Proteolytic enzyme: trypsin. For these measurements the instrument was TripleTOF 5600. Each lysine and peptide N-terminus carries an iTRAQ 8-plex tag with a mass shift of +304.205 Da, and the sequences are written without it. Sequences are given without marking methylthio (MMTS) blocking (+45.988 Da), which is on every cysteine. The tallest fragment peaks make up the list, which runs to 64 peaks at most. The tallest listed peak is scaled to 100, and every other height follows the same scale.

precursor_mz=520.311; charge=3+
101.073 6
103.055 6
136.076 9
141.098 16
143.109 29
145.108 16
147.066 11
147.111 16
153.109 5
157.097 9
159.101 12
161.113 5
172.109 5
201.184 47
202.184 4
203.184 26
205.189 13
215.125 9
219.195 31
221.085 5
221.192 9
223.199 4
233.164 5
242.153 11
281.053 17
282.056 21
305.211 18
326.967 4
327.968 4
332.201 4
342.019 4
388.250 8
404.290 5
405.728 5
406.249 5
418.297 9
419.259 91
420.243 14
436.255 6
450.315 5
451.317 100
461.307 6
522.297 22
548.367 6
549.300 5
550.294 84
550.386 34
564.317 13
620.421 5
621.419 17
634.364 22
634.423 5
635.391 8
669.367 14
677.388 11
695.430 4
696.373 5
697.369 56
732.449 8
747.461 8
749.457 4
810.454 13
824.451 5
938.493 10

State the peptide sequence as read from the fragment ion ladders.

The 3+ precursor ion, m/z 520.311, has neutral mass 1557.911 Da.

y series, read from the C-terminus, starting from water plus a proton (19.018):
y1 451.317: +432.299 = K(+304.21)
y2 550.386: +99.069 = V
y3 621.419: +71.033 = A
Interval from the last y ion to the full peptide (MH+): 937.50 = a stretch of undetermined residues

The b-ion series, read from the N-terminus, with a start of 1.007 (one proton):
b1 419.259: +418.252 = N with the terminal +304.21
b2 550.294: +131.035 = M
b3 697.369: +147.075 = F
b4 810.454: +113.085 = L/I
b5 938.493: +128.039 = Q
How far from the last b ion to MH+ minus water? 602.41 = a stretch of undetermined residues

Peptide: NMFLQAVK | calculated mass: 1557.916 Da. Note that the steps do not separate L from I.

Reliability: 99%
Identified fragments:
305.21,whole tag
419.26,b1
451.32,y1
522.30,a2
550.29,b2
550.39,y2
621.42,y3
669.37,a3
697.37,b3
732.45,y4-17
810.45,b4
938.49,b5